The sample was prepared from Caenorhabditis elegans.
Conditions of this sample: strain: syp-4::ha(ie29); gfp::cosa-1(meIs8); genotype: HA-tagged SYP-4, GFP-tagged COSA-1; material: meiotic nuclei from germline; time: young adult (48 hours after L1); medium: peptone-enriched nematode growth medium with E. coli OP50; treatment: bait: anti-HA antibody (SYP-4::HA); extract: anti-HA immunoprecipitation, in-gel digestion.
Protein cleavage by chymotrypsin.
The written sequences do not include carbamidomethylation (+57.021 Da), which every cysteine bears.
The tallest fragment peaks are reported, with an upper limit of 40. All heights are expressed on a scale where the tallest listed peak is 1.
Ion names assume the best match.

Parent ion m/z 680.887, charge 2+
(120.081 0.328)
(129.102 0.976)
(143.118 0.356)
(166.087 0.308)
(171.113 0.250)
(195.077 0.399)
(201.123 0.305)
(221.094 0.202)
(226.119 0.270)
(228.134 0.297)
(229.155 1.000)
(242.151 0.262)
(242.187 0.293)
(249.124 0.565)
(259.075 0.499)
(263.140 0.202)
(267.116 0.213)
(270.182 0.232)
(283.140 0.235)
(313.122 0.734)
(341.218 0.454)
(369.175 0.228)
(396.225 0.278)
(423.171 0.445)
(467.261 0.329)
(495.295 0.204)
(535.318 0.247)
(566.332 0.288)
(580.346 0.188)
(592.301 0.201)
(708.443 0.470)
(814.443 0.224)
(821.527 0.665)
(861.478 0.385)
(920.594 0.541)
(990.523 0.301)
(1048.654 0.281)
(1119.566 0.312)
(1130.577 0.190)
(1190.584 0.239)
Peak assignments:
* 166.087 = y1 +F
* 313.122 = y2 +M(+15.99)
* 242.187 = b2 +LK
* 708.443 = b7
* 821.527 = b8 +L
* 920.594 = b9 +V
* 1048.654 = b10 +Q
* 249.124 = y2-64
* 423.171 = y3-18
* 814.443 = y7-64
* 226.119 = int AGP
* 242.151 = int LAG
* 283.140 = int GPQ
* 341.218 = int QLV
* 396.225 = int GPQL
* 566.332 = int PQLVQ
* 120.081 = immonium F
Candidate: LKLAGPQLVQM(+15.99)F
Assignment confidence: 0.99
Explained intensity: 46%
Source protein: 26S protease regulatory subunit 6A (rpt-5, O76371)
Organism: Caenorhabditis elegans
Measured neutral mass: 1359.759 Da
Order taken from the database: L1-K2, L3-Q7